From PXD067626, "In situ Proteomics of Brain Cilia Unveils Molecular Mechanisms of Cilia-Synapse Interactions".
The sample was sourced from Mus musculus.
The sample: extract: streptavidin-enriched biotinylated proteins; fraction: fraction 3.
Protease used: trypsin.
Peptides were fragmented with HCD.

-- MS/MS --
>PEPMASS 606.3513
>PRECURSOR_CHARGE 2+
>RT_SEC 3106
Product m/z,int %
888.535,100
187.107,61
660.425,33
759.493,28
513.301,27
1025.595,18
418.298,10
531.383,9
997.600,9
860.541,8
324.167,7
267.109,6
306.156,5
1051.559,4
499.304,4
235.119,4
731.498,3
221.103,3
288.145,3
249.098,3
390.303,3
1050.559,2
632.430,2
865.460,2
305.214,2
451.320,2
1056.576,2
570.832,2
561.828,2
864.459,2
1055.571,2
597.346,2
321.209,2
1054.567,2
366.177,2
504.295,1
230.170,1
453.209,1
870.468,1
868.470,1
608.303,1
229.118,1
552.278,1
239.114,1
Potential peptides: {"[TMTpro]-LLEVEHPA": "99%"}
Formula: C49[13C]7H91N11[15N]2O16 | Precursor mass error: -0.1 ppm | Intensity explained: 90% | Cleavages seen: 7 of 7 | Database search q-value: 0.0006 | Species: Mus musculus | Observed mass: 1210.688 Da | Residues whose order the peaks leave open: none
Fragment matches: {"187.107": "y2", "229.118": "EV internal", "235.119": "HP internal", "239.114": "EH-28 internal", "249.098": "EH-18 internal", "267.109": "EH internal", "305.214": "tag ion", "306.156": "y3-18", "324.167": "y3", "366.177": "VEH internal", "390.303": "a1", "418.298": "b1", "453.209": "y4", "504.295": "b6-18(2+)", "513.301": "b6(2+)", "531.383": "b2", "552.278": "y5", "561.828": "b7(2+)", "597.346": "prec-18(2+)", "632.430": "a3", "660.425": "b3", "731.498": "a4", "759.493": "b4", "860.541": "a5", "888.535": "b5", "997.600": "a6", "1025.595": "b6"}